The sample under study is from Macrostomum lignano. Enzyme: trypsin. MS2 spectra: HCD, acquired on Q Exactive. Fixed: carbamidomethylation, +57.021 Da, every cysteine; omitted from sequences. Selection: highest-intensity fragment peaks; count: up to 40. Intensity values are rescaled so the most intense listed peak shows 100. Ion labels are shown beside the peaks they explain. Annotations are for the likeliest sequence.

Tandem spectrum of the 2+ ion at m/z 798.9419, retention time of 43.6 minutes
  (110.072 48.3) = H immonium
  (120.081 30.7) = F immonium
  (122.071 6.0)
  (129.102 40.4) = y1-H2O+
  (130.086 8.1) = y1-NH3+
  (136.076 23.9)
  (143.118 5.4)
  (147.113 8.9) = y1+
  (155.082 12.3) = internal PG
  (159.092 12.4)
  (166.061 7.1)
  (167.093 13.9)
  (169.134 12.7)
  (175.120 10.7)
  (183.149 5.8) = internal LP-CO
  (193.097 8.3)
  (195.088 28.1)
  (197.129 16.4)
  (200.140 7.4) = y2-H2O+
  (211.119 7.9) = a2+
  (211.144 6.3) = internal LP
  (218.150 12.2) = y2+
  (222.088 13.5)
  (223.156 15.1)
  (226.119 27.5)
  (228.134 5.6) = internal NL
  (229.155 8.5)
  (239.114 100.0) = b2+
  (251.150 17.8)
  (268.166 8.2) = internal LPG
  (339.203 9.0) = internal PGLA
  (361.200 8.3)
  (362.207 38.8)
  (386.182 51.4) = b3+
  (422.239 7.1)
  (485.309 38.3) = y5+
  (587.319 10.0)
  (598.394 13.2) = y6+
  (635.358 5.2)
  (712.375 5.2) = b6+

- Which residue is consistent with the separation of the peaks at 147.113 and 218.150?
  Difference 71.037, in line with alanine (A) (residue mass 71.037).

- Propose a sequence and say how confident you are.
  1. THFVNLATDLPGLAK [99%]

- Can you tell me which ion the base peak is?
  The ion at m/z 239.114 is b2+, corresponding to the first 2 residues (TH), charge 1+.

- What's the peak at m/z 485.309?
  At m/z 485.309 the ion is y5+, which denotes the last 5 residues (PGLAK), charge 1+.